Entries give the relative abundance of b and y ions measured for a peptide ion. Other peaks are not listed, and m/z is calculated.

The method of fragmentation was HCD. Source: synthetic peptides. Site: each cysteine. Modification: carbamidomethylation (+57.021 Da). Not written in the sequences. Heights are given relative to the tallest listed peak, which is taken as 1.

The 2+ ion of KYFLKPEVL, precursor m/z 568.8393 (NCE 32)
132.102|0.222 = y1+
231.170|0.222 = y2+
292.166|0.250 = b2+
439.234|0.194 = b3+
453.758|0.083 = b7++
457.266|1.000 = y4+
503.292|0.194 = b8++
552.318|0.361 = b4+
585.361|0.417 = y5+
680.413|0.222 = b5+
698.445|0.194 = y6+
845.513|0.472 = y7+
906.508|0.139 = b7+
1005.577|0.083 = b8+
1008.576|0.305 = y8+

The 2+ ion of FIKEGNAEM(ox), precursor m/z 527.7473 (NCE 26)
166.053|0.670 = y1+
261.160|0.210 = b2+
295.096|0.120 = y2+
366.133|0.060 = y3+
380.703|0.010 = b7++
389.255|0.020 = b3+
445.224|0.050 = b8++
454.213|0.010 = y8++
480.176|0.020 = y4+
518.297|0.040 = b4+
537.197|0.030 = y5+
575.319|0.020 = b5+
666.240|0.110 = y6+
689.362|0.070 = b6+
760.399|0.120 = b7+
794.335|1.000 = y7+
889.441|0.420 = b8+
907.419|0.090 = y8+

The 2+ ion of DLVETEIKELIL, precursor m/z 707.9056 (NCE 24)
132.102|0.230 = y1+
229.118|0.620 = b2+
245.186|0.530 = y2+
328.187|0.400 = b3+
358.270|0.020 = y3+
457.229|0.170 = b4+
464.753|0.020 = b8++
487.313|0.020 = y4+
529.274|0.390 = b9++
544.316|0.010 = y9++
558.277|0.080 = b5+
585.816|0.560 = b10++
593.850|0.080 = y10++
615.408|0.200 = y5+
642.358|0.230 = b11++
687.320|0.120 = b6+
728.492|0.170 = y6+
800.404|0.150 = b7+
857.534|0.120 = y7+
928.499|0.030 = b8+
958.582|0.240 = y8+
1057.541|0.580 = b9+
1087.625|0.320 = y9+
1170.625|1.000 = b10+
1186.693|0.070 = y10+
1283.709|0.140 = b11+

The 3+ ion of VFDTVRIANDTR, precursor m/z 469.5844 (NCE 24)
247.144|0.080 = b2+
276.167|0.260 = y2+
362.171|0.010 = b3+
472.767|0.030 = y8++
523.291|0.130 = y9++
580.805|1.000 = y10++
654.339|0.670 = y11++

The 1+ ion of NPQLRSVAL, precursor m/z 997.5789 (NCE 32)
212.103|0.140 = b2+
340.162|0.770 = b3+
453.246|0.400 = b4+
545.341|0.210 = y5+
609.347|1.000 = b5+
658.425|0.220 = y6+
696.379|0.180 = b6+
786.483|0.150 = y7+
795.447|0.190 = b7+
866.484|0.660 = b8+
883.536|0.290 = y8+

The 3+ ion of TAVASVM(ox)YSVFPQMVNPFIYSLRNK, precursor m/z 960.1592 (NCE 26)
173.092|0.483 = b2+
272.160|0.540 = b3+
343.198|0.247 = b4+
417.257|0.079 = y3+
430.230|0.090 = b5+
569.324|0.146 = y9++
617.373|0.112 = y5+
626.346|0.124 = y10++
675.880|0.056 = y11++
676.333|0.056 = b7+
741.400|0.056 = y12++
780.436|0.337 = y6+
853.956|1.000 = y14++
893.520|0.079 = y7+
926.429|0.056 = b9+
927.490|0.764 = y15++
977.024|0.169 = y16++
1020.540|0.416 = y17++
1040.589|0.067 = y8+
1102.072|0.393 = y18++
1137.641|0.483 = y9+
1172.566|0.079 = b11+
1175.590|0.584 = y19++
1225.124|0.225 = y20++
1251.684|0.371 = y10+
1268.640|0.461 = y21++
1269.618|0.494 = b12+
1304.159|0.270 = y22++
1350.753|0.135 = y11+
1481.793|0.045 = y12+
1706.905|0.315 = y14+
1853.973|0.045 = y15+

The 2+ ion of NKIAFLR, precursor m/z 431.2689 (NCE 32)
175.119|0.160 = y1+
243.145|0.150 = b2+
288.203|0.030 = y2+
356.229|0.110 = b3+
374.247|0.060 = y6++
435.271|0.110 = y3+
506.309|0.970 = y4+
619.393|1.000 = y5+
747.488|0.030 = y6+

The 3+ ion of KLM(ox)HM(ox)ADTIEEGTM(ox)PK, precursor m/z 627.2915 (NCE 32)
147.113|0.070 = y1+
195.114|0.030 = b3++
242.186|0.040 = b2+
244.166|0.520 = y2+
263.644|0.030 = b4++
337.162|0.160 = b5++
372.680|0.240 = b6++
391.201|0.100 = y3+
430.194|0.700 = b7++
480.717|0.700 = b8++
492.249|0.110 = y4+
526.281|0.170 = b4+
537.260|0.140 = b9++
549.270|0.570 = y5+
601.781|0.100 = b10++
666.302|0.050 = b11++
673.316|0.030 = b5+
678.313|0.560 = y6+
744.353|0.720 = b6+
746.326|0.040 = y13++
807.355|1.000 = y7+
859.380|0.260 = b7+
920.439|0.190 = y8+
960.428|0.210 = b8+
1021.487|0.120 = y9+
1073.512|0.040 = b9+
1136.514|0.030 = y10+

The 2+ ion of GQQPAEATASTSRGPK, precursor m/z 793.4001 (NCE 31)
186.087|0.330 = b2+
301.187|0.030 = y3+
314.146|0.230 = b3+
482.236|0.030 = b5+
544.320|0.020 = y5+
611.278|0.030 = b6+
636.831|1.000 = y13++
645.368|0.040 = y6+
700.860|0.160 = y14++
732.400|0.120 = y7+
803.437|0.160 = y8+
904.485|0.260 = y9+
975.522|0.380 = y10+
1104.564|0.160 = y11+
1175.601|0.100 = y12+
1272.654|0.980 = y13+

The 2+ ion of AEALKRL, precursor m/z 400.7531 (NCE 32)
132.102|0.020 = y1+
201.087|0.460 = b2+
265.195|0.080 = y4++
272.124|0.140 = b3+
288.203|0.100 = y2+
300.713|0.270 = y5++
335.206|0.010 = b6++
365.235|0.110 = y6++
416.298|0.440 = y3+
529.382|0.390 = y4+
600.419|1.000 = y5+
729.462|0.150 = y6+